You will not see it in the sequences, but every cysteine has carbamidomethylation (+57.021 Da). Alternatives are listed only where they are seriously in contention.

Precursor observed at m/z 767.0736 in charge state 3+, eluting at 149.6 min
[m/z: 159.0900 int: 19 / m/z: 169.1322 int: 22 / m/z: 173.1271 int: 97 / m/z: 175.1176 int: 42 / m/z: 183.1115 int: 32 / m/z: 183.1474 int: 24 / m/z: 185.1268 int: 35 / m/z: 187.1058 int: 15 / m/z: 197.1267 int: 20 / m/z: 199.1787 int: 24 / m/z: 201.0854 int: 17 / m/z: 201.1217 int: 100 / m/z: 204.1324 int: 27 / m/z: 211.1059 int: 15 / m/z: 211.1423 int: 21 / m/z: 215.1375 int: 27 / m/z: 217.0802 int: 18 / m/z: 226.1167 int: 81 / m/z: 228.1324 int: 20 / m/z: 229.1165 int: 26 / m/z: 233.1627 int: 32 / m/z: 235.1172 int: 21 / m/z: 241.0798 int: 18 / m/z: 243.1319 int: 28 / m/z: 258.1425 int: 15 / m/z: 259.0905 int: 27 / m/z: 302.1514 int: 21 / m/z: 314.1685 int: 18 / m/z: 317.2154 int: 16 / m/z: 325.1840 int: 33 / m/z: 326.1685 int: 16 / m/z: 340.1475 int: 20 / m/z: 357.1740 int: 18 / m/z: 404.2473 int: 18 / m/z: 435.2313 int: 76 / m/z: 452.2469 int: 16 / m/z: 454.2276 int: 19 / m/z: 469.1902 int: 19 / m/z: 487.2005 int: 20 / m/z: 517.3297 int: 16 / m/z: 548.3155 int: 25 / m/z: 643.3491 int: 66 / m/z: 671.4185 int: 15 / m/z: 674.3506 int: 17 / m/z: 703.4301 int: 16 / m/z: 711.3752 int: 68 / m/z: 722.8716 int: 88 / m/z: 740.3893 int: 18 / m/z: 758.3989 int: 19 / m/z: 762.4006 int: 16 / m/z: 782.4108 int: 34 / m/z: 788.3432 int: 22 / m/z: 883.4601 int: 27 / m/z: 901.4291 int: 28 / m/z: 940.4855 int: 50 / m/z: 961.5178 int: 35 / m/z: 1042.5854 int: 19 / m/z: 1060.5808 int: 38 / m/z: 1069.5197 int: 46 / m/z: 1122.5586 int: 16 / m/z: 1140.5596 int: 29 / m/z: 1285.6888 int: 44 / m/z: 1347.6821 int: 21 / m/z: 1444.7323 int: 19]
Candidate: EVEEIGMLLPQVEESVLSIGK
Estimated confidence: almost certain, 99%
Modified residues: none
Elemental formula: C101H171N23O35S
Intensity explained: 34%
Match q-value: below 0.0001
Protein's organism: Sparus aurata
Measured neutral mass: 2298.199 Da
Residues whose order the peaks leave open: E1-V2, I5-M7, P10-Q11, S15-V16, G20-K21
Fragment ions: {"204.1324": "y2", "317.2154": "y3", "404.2473": "y4", "517.3297": "y5", "703.4301": "y7", "961.5178": "y9", "1060.5808": "y10", "1285.6888": "y12", "643.3491": "y12^2", "229.1165": "b2", "487.2005": "b4", "788.3432": "b7", "901.4291": "b8", "187.1058": "y2-NH3", "211.1059": "b2-H2O", "340.1475": "b3-H2O", "469.1902": "b4-H2O", "201.1217": "a2", "258.1425": "int(SIG)", "302.1514": "int(IGM)", "325.1840": "int(PQV)", "357.1740": "int(QVE)", "454.2276": "int(PQVE)"}

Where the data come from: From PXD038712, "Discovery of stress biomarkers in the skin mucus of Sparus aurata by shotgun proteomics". Species of origin: Sparus aurata. The sample: material: skin mucus; treatment: repeated net-handling. Protein cleavage by trypsin. Note that the instrument was Q Exactive.